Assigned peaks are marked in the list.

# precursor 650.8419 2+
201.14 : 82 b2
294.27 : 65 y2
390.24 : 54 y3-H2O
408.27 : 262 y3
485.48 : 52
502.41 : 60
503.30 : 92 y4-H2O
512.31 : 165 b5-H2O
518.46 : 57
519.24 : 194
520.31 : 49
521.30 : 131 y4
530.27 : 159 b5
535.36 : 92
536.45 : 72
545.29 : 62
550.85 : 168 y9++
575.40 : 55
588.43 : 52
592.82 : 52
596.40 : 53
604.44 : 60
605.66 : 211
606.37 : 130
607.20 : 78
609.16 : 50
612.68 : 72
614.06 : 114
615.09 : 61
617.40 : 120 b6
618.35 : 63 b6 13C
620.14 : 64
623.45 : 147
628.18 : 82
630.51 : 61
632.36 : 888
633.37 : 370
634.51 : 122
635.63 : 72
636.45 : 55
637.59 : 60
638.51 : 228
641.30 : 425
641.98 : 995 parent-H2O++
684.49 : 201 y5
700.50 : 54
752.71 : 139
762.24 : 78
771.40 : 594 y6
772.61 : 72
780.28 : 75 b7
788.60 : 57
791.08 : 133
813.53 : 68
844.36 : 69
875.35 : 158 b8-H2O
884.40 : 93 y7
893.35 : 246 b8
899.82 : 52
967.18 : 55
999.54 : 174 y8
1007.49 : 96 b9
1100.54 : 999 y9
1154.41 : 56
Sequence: TVTDLSYLNFK
Conf.: secure
PTMs: none; Calculated mass: 1299.6711 Da; Error: -1.4 ppm; Bonds covered: 8 of 10; Measured neutral mass: 1299.669 Da

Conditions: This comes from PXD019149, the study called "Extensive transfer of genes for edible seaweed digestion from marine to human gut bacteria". The sample comes from Bacteroides thetaiotaomicron. Sample conditions: strain: 3731. Digestion was done with trypsin. The instrument used was LTQ Orbitrap Classic. Fragment m/z values are accurate only to about 0.5.